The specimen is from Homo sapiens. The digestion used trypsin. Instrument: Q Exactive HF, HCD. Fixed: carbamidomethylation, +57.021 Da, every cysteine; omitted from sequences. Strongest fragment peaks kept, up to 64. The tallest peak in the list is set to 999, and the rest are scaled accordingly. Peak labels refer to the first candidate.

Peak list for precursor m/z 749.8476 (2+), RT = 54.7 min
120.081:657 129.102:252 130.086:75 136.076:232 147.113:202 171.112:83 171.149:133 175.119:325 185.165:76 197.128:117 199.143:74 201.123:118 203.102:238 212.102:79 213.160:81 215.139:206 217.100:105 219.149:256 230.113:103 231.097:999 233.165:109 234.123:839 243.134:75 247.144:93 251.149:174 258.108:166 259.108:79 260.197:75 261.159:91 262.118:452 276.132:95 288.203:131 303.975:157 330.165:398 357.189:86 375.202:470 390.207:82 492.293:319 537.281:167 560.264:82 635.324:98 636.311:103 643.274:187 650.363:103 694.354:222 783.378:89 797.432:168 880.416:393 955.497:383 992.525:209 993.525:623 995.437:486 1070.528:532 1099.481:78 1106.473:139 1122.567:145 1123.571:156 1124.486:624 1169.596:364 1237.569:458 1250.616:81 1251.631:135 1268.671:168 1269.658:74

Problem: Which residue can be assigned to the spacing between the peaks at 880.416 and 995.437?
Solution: The residue mass of aspartate (D) is 115.027, which matches the gap of 115.021.

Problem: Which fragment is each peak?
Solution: [(120.081, "immonium F"), (175.119, "y1"), (234.123, "a2"), (262.118, "b2"), (288.203, "y2"), (357.189, "b3-H2O"), (375.202, "b3"), (492.293, "y4"), (694.354, "y6"), (880.416, "y8"), (995.437, "y9"), (1106.473, "y10-H2O"), (1124.486, "y10"), (1237.569, "y11")]

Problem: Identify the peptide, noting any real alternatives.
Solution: NFLEDGESDGFLR (near certain, 99%)

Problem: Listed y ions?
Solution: y1, y2, y4, y6, y8, y9, y10 and y11.

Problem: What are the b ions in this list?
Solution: b2 and b3.